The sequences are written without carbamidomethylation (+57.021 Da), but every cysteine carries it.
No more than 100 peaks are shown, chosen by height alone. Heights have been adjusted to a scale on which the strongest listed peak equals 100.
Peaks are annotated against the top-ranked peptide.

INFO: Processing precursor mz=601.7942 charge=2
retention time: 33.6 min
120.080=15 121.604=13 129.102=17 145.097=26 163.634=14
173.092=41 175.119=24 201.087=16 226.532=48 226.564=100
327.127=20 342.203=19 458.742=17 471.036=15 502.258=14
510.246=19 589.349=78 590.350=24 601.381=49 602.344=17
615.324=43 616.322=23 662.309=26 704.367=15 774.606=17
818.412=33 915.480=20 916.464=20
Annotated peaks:
175.119,y1 +R
589.349,y5
704.367,y6 +D
818.412,y7 +N
915.480,y8 +P
201.087,b2 +EA
173.092,a2
120.080,imm. F
590.350,y5 isotope
Proposed peptides:
* EASPNDPVFAR (very high, 99%)
Calculated mass: 1201.5728 Da
Mass error: +0.9 ppm
Bond coverage: 6 of 10
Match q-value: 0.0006
From protein: U1 snRNP protein (FOMPIDRAFT_1110391, S8ELS9)
Measured neutral mass: 1201.574 Da

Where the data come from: Species: Fomitopsis pinicola. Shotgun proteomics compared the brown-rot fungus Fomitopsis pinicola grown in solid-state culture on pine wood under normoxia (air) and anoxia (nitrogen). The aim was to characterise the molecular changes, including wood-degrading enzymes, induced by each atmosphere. Protein cleavage by trypsin. Acquisition was done on Orbitrap Exploris 480.